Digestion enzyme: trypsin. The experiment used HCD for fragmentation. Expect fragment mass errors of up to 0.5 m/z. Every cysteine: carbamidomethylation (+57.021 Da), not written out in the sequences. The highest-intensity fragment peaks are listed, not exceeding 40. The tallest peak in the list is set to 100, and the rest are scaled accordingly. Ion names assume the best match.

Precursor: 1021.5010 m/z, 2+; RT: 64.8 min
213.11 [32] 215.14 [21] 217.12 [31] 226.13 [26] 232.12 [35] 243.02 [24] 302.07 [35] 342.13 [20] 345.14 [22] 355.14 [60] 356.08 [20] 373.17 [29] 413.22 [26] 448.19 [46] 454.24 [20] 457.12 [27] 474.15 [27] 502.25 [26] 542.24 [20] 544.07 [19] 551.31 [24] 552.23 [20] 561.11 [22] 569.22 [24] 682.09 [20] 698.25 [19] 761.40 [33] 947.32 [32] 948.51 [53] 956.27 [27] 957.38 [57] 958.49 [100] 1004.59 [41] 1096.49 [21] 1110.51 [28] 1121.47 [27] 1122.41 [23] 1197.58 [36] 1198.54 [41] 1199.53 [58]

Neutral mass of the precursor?
First m/z − 1.00728, then × 2: 2040.987 Da.

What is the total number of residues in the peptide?
It has 18 residues.

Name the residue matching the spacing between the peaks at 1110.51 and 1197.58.
The difference is 87.07, which corresponds to serine (S), residue mass 87.03.

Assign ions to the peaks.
{"y2-NH3": 215.14, "a2": 217.12, "y2": 232.12, "b3": 302.07, "a4": 345.14, "b4-H2O": 355.14, "b4-H2O isotope": 356.08, "b4": 373.17, "y4": 448.19, "a5": 474.15, "b5": 502.25, "b7-H2O": 698.25, "y7": 761.40, "y9": 1110.51, "y10": 1197.58}

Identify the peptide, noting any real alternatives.
#1 FPGAETLESYWSLLSEGR (confidence 0.99)

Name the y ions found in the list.
y2, y4, y7, y9 and y10.

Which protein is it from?
Polyketide synthase PksJ (pksJ, P40806), residues 4600 to 4617.

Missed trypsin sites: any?
None present.